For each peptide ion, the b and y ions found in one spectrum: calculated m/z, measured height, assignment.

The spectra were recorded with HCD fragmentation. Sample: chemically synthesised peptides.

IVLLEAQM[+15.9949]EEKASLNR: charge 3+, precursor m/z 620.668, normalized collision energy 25
213.1598/286[b2]  326.2438/144[b3]
439.3279/20[b4]  611.2982/101[y10 2+]
646.8168/184[y11 2+]  711.3381/486[y12 2+]
767.8801/389[y13 2+]  824.4222/999[y14 2+]
873.9564/93[y15 2+]

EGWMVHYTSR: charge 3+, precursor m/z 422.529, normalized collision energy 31
175.1190/43[y1]  187.0713/7[b2]
262.1510/33[y2]  263.6346/6[y4 2+]
332.1641/999[y5 2+]  363.1987/184[y3]
373.1506/2[b3]  381.6983/204[y6 2+]
447.2185/269[y7 2+]  526.2620/519[y4]
540.2582/25[y8 2+]  568.7689/15[y9 2+]
663.3209/254[y5]  762.3893/79[y6]
893.4298/32[y7]

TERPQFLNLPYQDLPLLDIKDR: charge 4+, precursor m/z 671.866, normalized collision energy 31
175.1190/82[y1]  231.0975/19[b2]
266.1661/31[y4 2+]  290.1459/29[y2]
306.6586/37[b5 2+]  380.1928/71[b6 2+]
387.1987/55[b3]  418.2408/57[y3]
436.7349/121[b7 2+]  493.7563/295[b8 2+]
529.2910/500[y13 3+]  531.3250/96[y4]
541.8320/44[y9 2+]  550.2984/258[b9 2+]
566.9857/65[y14 3+]  599.3455/58[y10 2+]
612.3100/114[b5]  646.3519/120[y5]
663.3748/175[y11 2+]  744.9065/200[y12 2+]
759.3784/218[b6]  793.4329/999[y13 2+]
849.9749/63[y14 2+]  872.4625/157[b7]
906.9963/47[y15 2+]  969.5728/542[y8]
986.5054/478[b8]  1082.6569/78[y9]
1099.5895/241[b9]  1197.6837/89[y10]
1325.7423/47[y11]

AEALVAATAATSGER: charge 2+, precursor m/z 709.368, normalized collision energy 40
175.1190/211[y1]  201.0870/852[b2]
272.1241/999[b3]  304.1616/13[y2]
361.1830/41[y3]  385.2082/116[b4]
448.2150/60[y4]  484.2766/20[b5]
549.2627/75[y5]  555.3137/8[b6]
620.2998/125[y6]  691.3369/132[y7]
792.3846/205[y8]  863.4218/293[y9]
934.4589/588[y10]  1033.5272/277[y11]
1146.6113/41[y12]  1217.6484/28[y13]

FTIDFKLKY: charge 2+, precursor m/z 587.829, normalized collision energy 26
182.0812/967[y1]  249.1234/911[b2]
310.1761/197[y2]  423.2602/85[y3]
463.7709/529[y7 2+]  477.2344/145[b4]
497.2920/449[b8 2+]  514.2947/430[y8 2+]
698.4236/328[y5]  752.3978/65[b6]
813.4505/620[y6]  865.4818/210[b7]
926.5346/999[y7]  993.5768/276[b8]
1027.5823/225[y8]

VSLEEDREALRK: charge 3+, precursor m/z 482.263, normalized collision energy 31
147.1128/45[y1]  187.1077/96[b2]
303.2139/8[y2]  386.7430/47[y6 2+]
444.2565/42[y7 2+]  487.3351/6[y4]
508.7778/86[y8 2+]  571.7880/6[b10 2+]
573.2991/275[y9 2+]  629.8411/560[y10 2+]
673.3572/999[y11 2+]

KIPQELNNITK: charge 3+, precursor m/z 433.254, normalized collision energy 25
147.1128/175[y1]  234.1525/27[b4 2+]
242.1863/233[b2]  248.1605/290[y2]
295.1689/20[y5 2+]  298.6738/64[b5 2+]
339.2391/40[b3]  351.7109/72[y6 2+]
355.2158/22[b6 2+]  361.2445/125[y3]
467.2976/256[b4]  469.2587/33[b8 2+]
475.2875/249[y4]  528.7878/366[y9 2+]
576.3246/10[b10 2+]  589.3304/999[y5]
596.3402/599[b5]  702.4145/352[y6]
709.4243/42[b6]  823.4672/19[b7]
831.4570/185[y7]  937.5101/47[b8]
959.5156/22[y8]

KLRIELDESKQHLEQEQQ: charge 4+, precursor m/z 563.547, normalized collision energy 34
147.0764/999[y1]  275.1350/46[y2]
434.7662/165[b7 2+]  493.2756/50[b12 3+]
499.2875/73[b8 2+]  530.9703/143[b13 3+]
573.9844/254[b14 3+]  616.6707/362[b15 3+]
640.4141/88[b5]  659.6848/284[b16 3+]
702.3710/72[b17 3+]  739.4097/195[b12 2+]
795.9517/206[b13 2+]  860.4730/287[b14 2+]
868.5251/169[b7]  924.5023/139[b15 2+]
989.0236/68[b16 2+]

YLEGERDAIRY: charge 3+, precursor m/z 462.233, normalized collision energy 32
182.0812/648[y1]  277.1547/58[b2]
338.1823/73[y2]  397.2194/53[y6 2+]
451.2664/108[y3]  490.2514/316[y8 2+]
522.3035/57[y4]  554.7727/999[y9 2+]
602.3094/74[b10 2+]  611.3148/725[y10 2+]

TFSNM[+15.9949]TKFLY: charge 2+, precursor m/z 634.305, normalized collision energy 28
182.0812/999[y1]  249.1234/574[b2]
295.1652/702[y2]  336.1554/76[b3]
409.7095/24[y6 2+]  413.6918/50[b7 2+]
442.2336/53[y3]  487.2260/185[b8 2+]
510.2469/77[y8 2+]  543.7681/74[b9 2+]
570.3286/131[y4]  583.7812/31[y9 2+]
597.2337/69[b5]  671.3763/141[y5]
698.2814/57[b6]  818.4117/126[y6]
826.3763/217[b7]  932.4546/144[y7]
973.4448/742[b8]  1019.4866/815[y8]
1086.5288/317[b9]

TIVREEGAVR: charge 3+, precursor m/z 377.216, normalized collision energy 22
173.1159/1[y3 2+]  175.1190/9[y1]
201.6266/1[y4 2+]  215.1390/55[b2]
235.6579/2[b4 2+]  274.1874/5[y2]
300.1792/1[b5 2+]  314.2074/1[b3]
345.2245/3[y3]  364.7005/1[b6 2+]
393.2112/1[b7 2+]  402.2459/17[y4]
408.7198/36[y7 2+]  428.7298/1[b8 2+]
458.2540/999[y8 2+]  470.3085/1[b4]
514.7960/106[y9 2+]  531.2885/3[y5]
599.3511/1[b5]  660.3311/4[y6]
728.3937/1[b6]  785.4152/1[b7]

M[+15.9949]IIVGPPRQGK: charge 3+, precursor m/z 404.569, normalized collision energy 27
147.1128/72[y1]  204.1343/16[y2]
261.1267/162[b2]  293.1770/7[y5 2+]
341.7034/448[y6 2+]  370.2141/999[y7 2+]
374.2108/132[b3]  419.7483/803[y8 2+]
476.2903/604[y9 2+]  488.2939/14[y4]
530.3007/10[b5]  532.8324/67[y10 2+]
585.3467/280[y5]  682.3995/167[y6]
739.4210/707[y7]  838.4894/154[y8]

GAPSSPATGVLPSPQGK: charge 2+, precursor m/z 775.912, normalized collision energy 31
129.0659/14[b2]  147.1128/21[y1]
204.1343/76[y2]  226.1186/103[b3]
313.1506/34[b4]  332.1928/21[y3]
400.1827/112[b5]  429.2456/383[y4]
492.2797/8[y10 2+]  497.2354/14[b6]
516.2776/68[y5]  568.2725/14[b7]
576.3246/206[y12 2+]  613.3304/999[y6]
619.8406/70[y13 2+]  711.8830/392[y15 2+]
726.4145/389[y7]  747.4016/10[y16 2+]
825.4828/69[y8]  882.5043/279[y9]
938.4942/24[b11]  983.5520/251[y10]
1054.5891/102[y11]  1122.5790/8[b13]
1151.6418/818[y12]  1219.6317/8[b14]
1238.6740/136[y13]  1325.7059/97[y14]
1422.7587/21[y15]

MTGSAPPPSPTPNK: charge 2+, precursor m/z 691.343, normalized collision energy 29
147.1128/7[y1]  233.0954/91[b2]
290.1169/16[b3]  358.2085/60[y3]
370.7005/7[y7 2+]  377.1489/37[b4]
419.2269/67[y8 2+]  448.1860/62[b5]
467.7533/323[y9 2+]  503.2718/8[y10 2+]
545.2388/4[b6]  556.3090/43[y5]
643.3409/5[y6]  740.3937/75[y7]
826.3763/6[b9]  837.4465/205[y8]
934.4993/999[y9]  1005.5364/77[y10]
1092.5684/21[y11]  1149.5898/109[y12]
1250.6376/17[y13]